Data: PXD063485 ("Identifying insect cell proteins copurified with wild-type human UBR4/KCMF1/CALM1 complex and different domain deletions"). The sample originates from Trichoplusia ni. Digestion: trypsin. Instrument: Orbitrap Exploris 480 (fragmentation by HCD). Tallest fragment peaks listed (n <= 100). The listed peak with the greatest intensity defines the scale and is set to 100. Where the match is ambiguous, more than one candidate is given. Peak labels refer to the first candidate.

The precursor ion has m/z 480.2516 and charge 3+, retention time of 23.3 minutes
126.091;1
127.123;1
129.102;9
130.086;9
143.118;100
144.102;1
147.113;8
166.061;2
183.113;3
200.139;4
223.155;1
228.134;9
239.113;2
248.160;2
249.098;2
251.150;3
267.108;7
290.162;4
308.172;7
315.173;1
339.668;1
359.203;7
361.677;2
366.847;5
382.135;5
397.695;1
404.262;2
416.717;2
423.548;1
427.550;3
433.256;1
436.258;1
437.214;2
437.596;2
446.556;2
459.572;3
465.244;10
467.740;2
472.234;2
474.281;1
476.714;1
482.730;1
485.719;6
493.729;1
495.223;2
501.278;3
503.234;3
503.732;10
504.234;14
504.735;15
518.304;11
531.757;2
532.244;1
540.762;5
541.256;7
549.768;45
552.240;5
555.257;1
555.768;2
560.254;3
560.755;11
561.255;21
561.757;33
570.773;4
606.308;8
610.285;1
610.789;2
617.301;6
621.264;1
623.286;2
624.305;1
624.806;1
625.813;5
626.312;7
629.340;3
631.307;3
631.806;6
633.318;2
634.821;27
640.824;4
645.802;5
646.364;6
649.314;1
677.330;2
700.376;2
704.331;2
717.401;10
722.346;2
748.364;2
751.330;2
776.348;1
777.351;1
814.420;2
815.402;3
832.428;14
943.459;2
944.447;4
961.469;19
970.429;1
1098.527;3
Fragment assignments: y1 +K at 147.11, y2 +T at 248.16, y3 +R at 404.26, y4 +N at 518.30, y5 +Q at 646.36, y6 +A at 717.40, y6^2+ at 359.20, y7 +D at 832.43, y7^2+ at 416.72, y8 +E at 961.47, y9 +H at 1098.53, y9^2+ at 549.77, y9^3+ at 366.85, y10^2+ +I at 606.31, y11^2+ +G at 634.82, y11^3+ at 423.55, b2 +[+57.0215]-LG at 228.13, b6 at 722.35, b6^2+ at 361.68, y1-H2O at 129.10, y1-NH3 at 130.09, y4-NH3 at 501.28, y5-NH3 at 629.34, y5-NH3^2+ at 315.17, y6-NH3 at 700.38, y7-H2O at 814.42, y7-NH3 at 815.40, y8-H2O at 943.46, y8-NH3 at 944.45, y8-H2O^2+ at 472.23, y9-H2O^2+ at 540.76, y9-NH3^2+ at 541.26, y11-H2O^2+ at 625.81, y11-NH3^2+ at 626.31, b6-H2O at 704.33, a1 at 143.12, a2 at 200.14, internal IH-CO at 223.16, internal HE-CO at 239.11, internal HE-H2O at 249.10, internal IH at 251.15, internal HE at 267.11, internal GIH at 308.17, internal HED at 382.14, internal GIHE at 437.21, internal IHED at 495.22
Putative peptide: [+57.0215]-LGIHEDAQNRTK
Certainty: highly likely
Modified residues: carbamidomethylation on the N-terminus; Calculated monoisotopic mass: 1437.7324 Da; Bond coverage: 11 of 11; Protein's organism: Trichoplusia ni; Measured neutral mass: 1437.733 Da